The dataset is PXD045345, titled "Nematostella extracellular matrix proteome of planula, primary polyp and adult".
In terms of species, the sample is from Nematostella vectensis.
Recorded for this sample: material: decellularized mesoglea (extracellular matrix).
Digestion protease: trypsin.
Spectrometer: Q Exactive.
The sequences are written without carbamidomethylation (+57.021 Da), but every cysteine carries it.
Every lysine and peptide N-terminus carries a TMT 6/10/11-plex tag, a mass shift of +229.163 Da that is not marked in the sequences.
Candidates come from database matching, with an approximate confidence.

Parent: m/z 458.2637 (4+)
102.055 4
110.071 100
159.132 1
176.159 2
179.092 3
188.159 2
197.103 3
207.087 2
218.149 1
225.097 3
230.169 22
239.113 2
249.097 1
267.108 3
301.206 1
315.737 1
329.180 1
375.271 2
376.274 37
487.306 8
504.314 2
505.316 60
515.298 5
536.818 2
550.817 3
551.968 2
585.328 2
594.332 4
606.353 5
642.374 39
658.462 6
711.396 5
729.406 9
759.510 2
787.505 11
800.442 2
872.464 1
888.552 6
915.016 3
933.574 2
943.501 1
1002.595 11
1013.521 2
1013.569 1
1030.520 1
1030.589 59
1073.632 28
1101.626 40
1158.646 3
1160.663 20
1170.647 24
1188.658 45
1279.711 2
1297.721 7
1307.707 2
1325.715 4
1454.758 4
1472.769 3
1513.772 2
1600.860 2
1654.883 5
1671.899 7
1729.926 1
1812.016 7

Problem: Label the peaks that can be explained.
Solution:
mz,ion
376.274,y(1) +K
505.316,y(2) +E
642.374,y(3) +H
729.406,y(4) +S
800.442,y(5) +A
301.206,b(1) +A
658.462,b(2) +K
787.505,b(3) +E
1030.589,b(5) +EN
1101.626,b(6) +A
1188.658,b(7) +S
1325.715,b(8) +H
1454.758,b(9) +E
487.306,y(2)-18
711.396,y(4)-18
1013.569,b(5)-17
1170.647,b(7)-18
1307.707,b(8)-18
759.510,a(3)
1002.595,a(5)
1073.632,a(6)
1160.663,a(7)
1297.721,a(8)
197.103,internal SH-28
207.087,internal SH-18
225.097,internal SH
239.113,internal HE-28
249.097,internal HE-18
267.108,internal HE
102.055,immonium E
110.071,immonium H
230.169,tag ion

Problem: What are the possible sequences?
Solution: AKEENASHEK
Conf.: 99%

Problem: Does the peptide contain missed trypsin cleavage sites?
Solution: The chain stayed uncut after K2, which makes 1.

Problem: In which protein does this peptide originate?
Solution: Uncharacterized protein (NEMVEDRAFT_v1g245153, A7SGM0), residues 194 to 203.